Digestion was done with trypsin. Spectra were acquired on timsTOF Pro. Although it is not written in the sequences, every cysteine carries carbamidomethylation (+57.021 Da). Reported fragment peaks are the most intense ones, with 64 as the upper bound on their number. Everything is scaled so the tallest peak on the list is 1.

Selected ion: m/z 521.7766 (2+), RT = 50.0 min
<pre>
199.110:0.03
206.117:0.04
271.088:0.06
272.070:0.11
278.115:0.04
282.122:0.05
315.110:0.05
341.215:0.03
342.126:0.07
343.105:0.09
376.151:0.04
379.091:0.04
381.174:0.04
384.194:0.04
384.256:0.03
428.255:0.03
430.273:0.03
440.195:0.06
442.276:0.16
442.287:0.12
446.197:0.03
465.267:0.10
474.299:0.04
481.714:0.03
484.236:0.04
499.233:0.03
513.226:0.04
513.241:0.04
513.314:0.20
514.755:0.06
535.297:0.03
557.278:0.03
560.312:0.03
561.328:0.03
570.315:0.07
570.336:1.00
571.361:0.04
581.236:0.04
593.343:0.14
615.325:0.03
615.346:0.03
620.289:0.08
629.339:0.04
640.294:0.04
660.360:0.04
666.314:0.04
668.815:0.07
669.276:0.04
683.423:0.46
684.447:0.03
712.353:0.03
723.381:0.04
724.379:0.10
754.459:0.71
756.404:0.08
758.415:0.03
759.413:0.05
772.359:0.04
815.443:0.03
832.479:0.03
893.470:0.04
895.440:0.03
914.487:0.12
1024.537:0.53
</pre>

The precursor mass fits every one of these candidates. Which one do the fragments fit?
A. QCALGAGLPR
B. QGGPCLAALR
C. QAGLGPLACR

It's A: QCALGAGLPR. Matched fragment ions of the b and y series: 6 for A, 2 for B and 1 for C.

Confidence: 0.99
Fragment annotation:
570.336	y6
754.459	y8
683.423	y7
513.314	y5
442.276	y4
914.487	y9
272.070	b2-NH3
343.105	b3-NH3
342.126	b3-H2O
271.088	b2-H2O
640.294	b7-H2O